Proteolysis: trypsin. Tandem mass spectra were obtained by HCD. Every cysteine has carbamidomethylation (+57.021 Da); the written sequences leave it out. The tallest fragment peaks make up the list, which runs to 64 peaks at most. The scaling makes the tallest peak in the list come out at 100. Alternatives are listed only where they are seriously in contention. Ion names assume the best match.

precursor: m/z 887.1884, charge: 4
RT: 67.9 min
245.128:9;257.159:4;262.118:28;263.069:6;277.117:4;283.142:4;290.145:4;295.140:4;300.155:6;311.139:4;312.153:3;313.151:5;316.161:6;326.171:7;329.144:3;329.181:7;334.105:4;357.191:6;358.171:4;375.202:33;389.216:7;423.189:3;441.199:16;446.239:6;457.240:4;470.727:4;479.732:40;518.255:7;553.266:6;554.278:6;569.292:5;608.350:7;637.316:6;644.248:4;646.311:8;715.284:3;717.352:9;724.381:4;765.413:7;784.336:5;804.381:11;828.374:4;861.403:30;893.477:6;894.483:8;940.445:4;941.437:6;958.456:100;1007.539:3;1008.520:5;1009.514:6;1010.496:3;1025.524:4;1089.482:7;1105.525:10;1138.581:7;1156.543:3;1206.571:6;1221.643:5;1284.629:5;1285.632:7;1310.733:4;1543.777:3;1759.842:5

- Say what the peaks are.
  245.128	internal FP
257.159	internal QK
262.118	b(2)
290.145	y(2)
313.151	internal PGSA
326.171	internal PVE
329.144	internal DNV
329.181	internal ISQ
357.191	b(3)-H2O
358.171	b(3)-NH3
375.202	b(3)
389.216	y(3)
441.199	internal PVED
446.239	b(4)
457.240	internal SQIQ
470.727	y(9)-H2O++
479.732	y(9)++
518.255	y(4)
553.266	y(10)++
554.278	internal PVEDL
646.311	y(5)
717.352	y(6)
804.381	y(7)
861.403	y(8)
940.445	y(9)-H2O
941.437	y(9)-NH3
958.456	y(9)
1089.482	b(10)
1105.525	y(10)
1206.571	y(11)
1285.632	b(23)-H2O++
1759.842	y(16)

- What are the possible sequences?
  NFLAGEEDNVISQIQKPVEDLTFPGSAQEVDR
Reliability: confident, 99%
Lower-ranked matches: -

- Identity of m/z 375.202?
  The peak at m/z 375.202 belongs to b(3), i.e. the first 3 residues (NFL), charge 1+.

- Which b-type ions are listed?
  b2, b3, b4 and b10.

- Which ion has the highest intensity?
  m/z 958.456 is assigned as y(9), that is, the last 9 residues (PGSAQEVDR), charge 1+.